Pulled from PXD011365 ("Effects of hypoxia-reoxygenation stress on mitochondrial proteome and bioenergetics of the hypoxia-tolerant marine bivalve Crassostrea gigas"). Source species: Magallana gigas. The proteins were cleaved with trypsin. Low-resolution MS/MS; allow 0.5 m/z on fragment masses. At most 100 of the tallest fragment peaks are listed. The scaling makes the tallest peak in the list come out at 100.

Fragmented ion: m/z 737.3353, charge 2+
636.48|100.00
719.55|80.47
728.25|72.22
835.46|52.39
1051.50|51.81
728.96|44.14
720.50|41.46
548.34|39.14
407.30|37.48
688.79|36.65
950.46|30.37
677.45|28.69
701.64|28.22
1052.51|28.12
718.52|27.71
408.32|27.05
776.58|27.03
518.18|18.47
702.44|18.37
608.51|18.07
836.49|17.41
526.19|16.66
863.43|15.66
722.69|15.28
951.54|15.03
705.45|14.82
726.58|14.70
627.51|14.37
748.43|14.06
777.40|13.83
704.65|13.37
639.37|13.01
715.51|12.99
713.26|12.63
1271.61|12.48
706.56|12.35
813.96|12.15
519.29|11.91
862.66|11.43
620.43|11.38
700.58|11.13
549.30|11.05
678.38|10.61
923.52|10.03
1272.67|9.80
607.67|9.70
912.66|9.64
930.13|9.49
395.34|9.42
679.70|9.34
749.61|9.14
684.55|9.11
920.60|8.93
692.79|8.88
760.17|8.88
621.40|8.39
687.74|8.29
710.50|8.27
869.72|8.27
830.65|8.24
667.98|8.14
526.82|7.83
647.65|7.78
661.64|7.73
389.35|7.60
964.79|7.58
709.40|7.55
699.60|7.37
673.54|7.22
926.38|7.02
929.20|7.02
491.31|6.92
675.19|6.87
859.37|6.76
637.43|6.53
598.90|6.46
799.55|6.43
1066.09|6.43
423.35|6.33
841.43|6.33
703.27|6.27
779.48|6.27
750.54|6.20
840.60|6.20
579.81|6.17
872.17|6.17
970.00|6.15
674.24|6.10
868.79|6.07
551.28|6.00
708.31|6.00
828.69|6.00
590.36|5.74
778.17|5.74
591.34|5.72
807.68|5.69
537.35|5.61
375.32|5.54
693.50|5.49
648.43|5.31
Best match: AMGYTDSAEGSTKR (99%)
Mods: none
Elemental formula: C59H96N18O24S
Backbone bonds with an ion: 8 of 13
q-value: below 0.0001
Observed mass: 1472.656 Da
Order taken from the database: A1-M2, G3-Y4, S11-R14
Annotated peaks: y4 (491.31) | y5 (548.34) | y6 (677.45) | y7 (748.43) | y8 (835.46) | y9 (950.46) | y10 (1051.50) | y12 (1271.61) | y12(2+) (636.48) | b6 (639.37) | b9 (926.38) | b7-H2O (708.31) | p-H2O(2+) (728.25) | y5 13C (549.30) | y6 13C (678.38) | y8 13C (836.49) | y9 13C (951.54) | y10 13C (1052.51) | y12 13C (1272.67)